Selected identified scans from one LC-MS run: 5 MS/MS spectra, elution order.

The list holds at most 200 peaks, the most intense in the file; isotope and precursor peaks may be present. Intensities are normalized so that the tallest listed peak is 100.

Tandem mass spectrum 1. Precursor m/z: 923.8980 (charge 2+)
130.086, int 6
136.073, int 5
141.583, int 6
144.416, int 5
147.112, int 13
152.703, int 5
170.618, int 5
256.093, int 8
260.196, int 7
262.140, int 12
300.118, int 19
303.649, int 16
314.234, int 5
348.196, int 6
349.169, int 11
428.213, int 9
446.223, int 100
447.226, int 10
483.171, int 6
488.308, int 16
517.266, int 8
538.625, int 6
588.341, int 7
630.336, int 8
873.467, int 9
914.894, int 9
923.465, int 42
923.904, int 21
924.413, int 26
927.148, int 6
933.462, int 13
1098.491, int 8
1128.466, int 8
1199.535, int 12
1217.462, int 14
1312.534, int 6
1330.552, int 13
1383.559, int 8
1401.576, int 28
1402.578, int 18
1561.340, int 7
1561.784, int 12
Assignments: 147.112: y1 +K, 262.140: y2 +D, 349.169: y3 +S, 446.223: y4 +P, 517.266: y5 +A, 630.336: y6 +L, 1098.491: y10, 1199.535: y11 +T, 1217.462: b12, 1330.552: b13 +L, 1401.576: b14 +A, 130.086: y1-17, 428.213: y4-18, 256.093: b3-18, 1312.534: b13-18, 1383.559: b14-18, 914.894: precursor-18(2+), 923.904: precursor(2+), 300.118: int. PSD, 447.226: y4 13C, 924.413: precursor(2+) 13C, 1402.578: b14 13C
Match: GSETGSETHESDLAPSDK - highly likely, 90%

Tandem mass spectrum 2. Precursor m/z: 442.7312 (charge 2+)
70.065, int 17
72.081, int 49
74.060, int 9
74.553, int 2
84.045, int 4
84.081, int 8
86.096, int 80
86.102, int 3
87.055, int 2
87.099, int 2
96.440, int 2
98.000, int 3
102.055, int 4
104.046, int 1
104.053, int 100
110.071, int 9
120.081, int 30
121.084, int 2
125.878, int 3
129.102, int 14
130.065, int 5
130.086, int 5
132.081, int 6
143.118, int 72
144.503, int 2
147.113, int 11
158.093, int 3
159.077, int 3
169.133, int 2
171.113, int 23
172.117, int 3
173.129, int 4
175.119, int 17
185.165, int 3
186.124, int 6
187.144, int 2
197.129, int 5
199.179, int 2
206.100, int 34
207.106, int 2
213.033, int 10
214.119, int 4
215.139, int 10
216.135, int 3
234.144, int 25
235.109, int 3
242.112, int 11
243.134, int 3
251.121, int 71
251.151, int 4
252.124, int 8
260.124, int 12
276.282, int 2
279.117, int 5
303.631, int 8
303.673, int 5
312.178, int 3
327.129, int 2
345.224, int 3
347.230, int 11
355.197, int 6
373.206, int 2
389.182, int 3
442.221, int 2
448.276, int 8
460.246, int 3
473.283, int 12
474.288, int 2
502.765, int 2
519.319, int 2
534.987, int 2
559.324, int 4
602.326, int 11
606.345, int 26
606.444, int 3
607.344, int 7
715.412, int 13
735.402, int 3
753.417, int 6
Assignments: 147.113: y1 +K, 234.144: y2 +S, 347.230: y3 +L, 448.276: y4 +T, 519.319: y5 +A, 606.345: y6 +S, 303.673: y6(2+), 753.417: y7 +F, 279.117: b2 +MF, 129.102: y1-18, 130.086: y1-17, 216.135: y2-18, 251.151: y5-18(2+), 735.402: y7-18, 251.121: a2, 159.077: int. SA, 187.144: int. TL-28, 197.129: int. TL-18, 215.139: int. TL, 235.109: int. FS, 242.112: int. SAT-18, 260.124: int. SAT, 373.206: int. SATL, 74.060: immonium T, 84.081: immonium K-17, 86.096: immonium L/I, 104.053: immonium M, 120.081: immonium F, 87.099: immonium L/I 13C, 121.084: immonium F 13C, 252.124: a2 13C, 607.344: y6 13C
Match: MFSATLSK - almost certain, 99%

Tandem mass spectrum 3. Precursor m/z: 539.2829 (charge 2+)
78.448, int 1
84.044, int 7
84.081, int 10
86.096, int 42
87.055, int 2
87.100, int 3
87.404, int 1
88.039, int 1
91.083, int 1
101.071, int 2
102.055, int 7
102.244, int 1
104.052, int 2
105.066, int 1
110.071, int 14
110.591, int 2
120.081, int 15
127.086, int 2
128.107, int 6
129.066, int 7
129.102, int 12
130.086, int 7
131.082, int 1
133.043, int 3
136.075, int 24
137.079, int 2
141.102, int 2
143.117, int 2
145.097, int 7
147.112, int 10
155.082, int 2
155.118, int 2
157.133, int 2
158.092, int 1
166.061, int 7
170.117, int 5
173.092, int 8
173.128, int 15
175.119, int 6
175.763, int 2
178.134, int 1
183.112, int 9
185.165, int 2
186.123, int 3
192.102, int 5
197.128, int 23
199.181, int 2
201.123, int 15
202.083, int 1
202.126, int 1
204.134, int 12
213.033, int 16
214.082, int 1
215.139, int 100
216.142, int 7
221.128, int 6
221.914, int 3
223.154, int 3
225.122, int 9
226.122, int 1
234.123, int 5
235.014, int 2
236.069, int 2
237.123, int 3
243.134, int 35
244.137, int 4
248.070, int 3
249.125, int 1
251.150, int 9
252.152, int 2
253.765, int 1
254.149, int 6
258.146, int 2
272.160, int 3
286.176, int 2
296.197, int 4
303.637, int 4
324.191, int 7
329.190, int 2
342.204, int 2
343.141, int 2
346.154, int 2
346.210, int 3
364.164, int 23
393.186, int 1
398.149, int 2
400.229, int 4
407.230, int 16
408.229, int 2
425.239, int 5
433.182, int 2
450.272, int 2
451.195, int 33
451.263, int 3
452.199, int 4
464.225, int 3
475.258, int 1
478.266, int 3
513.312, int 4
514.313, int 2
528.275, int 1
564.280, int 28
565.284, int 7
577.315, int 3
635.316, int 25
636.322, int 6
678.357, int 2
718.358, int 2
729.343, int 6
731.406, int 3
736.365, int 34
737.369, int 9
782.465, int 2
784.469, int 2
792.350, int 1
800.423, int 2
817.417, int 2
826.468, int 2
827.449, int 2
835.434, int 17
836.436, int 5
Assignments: 147.112: y1 +K, 204.134: y2 +G, 364.164: y3 +C(+57.02), 451.195: y4 +S, 564.280: y5 +L, 635.316: y6 +A, 736.365: y7 +T, 835.434: y8 +V, 243.134: b2 +EI, 342.204: b3 +V, 129.102: y1-18, 130.086: y1-17, 186.123: y2-18, 346.154: y3-18, 433.182: y4-18, 718.358: y7-18, 817.417: y8-18, 225.122: b2-18, 324.191: b3-18, 425.239: b4-18, 102.055: a1, 215.139: a2, 145.097: int. TA-28, 155.082: int. TA-18, 173.092: int. TA, 173.128: int. VT-28, 183.112: int. VT-18, 201.123: int. VT, 248.070: int. SC(+57.02), 254.149: int. VTA-18, 272.160: int. VTA, 286.176: int. TAL, 84.044: immonium E-18, 84.081: immonium K-17, 86.096: immonium L/I, 133.043: immonium C(cam), 87.100: immonium L/I 13C, 202.126: int. VT 13C, 216.142: a2 13C, 244.137: b2 13C, 452.199: y4 13C, 565.284: y5 13C, 636.322: y6 13C, 737.369: y7 13C, 836.436: y8 13C
Match: EIVTALSC(+57.02)GK - almost certain, 99%

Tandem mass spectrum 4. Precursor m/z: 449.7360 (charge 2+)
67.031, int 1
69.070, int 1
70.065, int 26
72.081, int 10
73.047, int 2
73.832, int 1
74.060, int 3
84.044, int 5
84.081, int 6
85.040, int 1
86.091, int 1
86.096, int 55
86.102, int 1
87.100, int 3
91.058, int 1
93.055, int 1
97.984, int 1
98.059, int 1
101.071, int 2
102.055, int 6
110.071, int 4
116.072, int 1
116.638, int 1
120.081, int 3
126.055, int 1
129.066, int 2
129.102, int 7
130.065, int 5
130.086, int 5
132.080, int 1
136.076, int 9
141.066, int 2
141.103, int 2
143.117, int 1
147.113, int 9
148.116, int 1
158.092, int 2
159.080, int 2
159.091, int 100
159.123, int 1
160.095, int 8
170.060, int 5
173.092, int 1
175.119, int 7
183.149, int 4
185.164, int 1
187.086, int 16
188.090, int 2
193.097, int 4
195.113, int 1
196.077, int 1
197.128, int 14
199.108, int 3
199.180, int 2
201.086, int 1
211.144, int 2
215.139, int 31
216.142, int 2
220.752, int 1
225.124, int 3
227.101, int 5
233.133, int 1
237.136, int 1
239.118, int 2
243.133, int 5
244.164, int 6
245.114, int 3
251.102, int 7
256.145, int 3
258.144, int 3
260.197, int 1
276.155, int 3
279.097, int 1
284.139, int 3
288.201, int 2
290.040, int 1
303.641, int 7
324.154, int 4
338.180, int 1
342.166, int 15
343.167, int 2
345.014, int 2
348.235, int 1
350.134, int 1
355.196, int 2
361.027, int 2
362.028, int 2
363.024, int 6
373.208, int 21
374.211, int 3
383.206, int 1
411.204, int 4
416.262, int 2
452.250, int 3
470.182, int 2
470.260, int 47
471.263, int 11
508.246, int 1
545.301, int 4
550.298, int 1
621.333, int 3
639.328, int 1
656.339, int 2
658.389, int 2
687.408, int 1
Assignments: 147.113: y1 +K, 276.155: y2 +E, 373.208: y3 +P, 470.260: y4 +P, 656.339: y5 +W, 243.133: b2 +EL, 129.102: y1-18, 130.086: y1-17, 258.144: y2-18, 355.196: y3-18, 452.250: y4-18, 225.124: b2-18, 411.204: b3-18, 102.055: a1, 215.139: a2, 195.113: int. PP, 199.108: int. PE-28, 227.101: int. PE, 256.145: int. WP-28, 284.139: int. WP, 324.154: int. PPE, 70.065: immonium P, 84.044: immonium E-18, 84.081: immonium K-17, 86.096: immonium L/I, 159.091: immonium W, 87.100: immonium L/I 13C, 148.116: y1 13C, 160.095: immonium W 13C, 216.142: a2 13C, 374.211: y3 13C, 471.263: y4 13C
Match: ELWPPEK - almost certain, 98%

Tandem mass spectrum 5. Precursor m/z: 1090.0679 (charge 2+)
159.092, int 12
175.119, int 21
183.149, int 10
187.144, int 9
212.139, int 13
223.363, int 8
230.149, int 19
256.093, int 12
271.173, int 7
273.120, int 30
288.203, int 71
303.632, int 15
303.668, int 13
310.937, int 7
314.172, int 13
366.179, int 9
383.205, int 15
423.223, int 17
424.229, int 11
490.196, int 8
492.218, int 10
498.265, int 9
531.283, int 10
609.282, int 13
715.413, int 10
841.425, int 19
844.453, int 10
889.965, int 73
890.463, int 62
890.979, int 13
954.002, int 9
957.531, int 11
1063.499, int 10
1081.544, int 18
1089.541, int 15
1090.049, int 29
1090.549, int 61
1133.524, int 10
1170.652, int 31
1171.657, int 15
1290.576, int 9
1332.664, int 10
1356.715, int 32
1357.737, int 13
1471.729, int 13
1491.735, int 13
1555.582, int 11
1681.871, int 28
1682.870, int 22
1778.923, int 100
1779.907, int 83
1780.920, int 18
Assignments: 175.119: y1 +R, 288.203: y2 +L, 531.283: y5 +AGD, 715.413: y7 +AI, 844.453: y8 +E, 957.531: y9 +L, 1170.652: y11 +VN, 1356.715: y13 +AD, 1471.729: y14 +D, 1681.871: y16 +PL, 841.425: y16(2+), 1778.923: y17 +P, 889.965: y17(2+), 954.002: y18(2+) +K, 273.120: b3 +NGT, 498.265: b5 +KP, 271.173: y2-17, 256.093: b3-17, 383.205: b4-18, 1081.544: precursor-17(2+), 212.139: int. TK-18, 230.149: int. TK, 314.172: int. LEA, 423.223: int. PPLD, 609.282: int. PPLDAD, 890.463: y17(2+) 13C, 1171.657: y11 13C, 1682.870: y16 13C
Match: NGTKPPLDADVNLEAIAGDLR - almost certain, 99%

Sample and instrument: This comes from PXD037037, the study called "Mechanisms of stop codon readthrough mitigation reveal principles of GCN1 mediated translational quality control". Organisms in this study: Caenorhabditis elegans and Homo sapiens. Enzymatic digestion was performed using trypsin. Fragmentation by HCD; spectra measured on Q Exactive HF.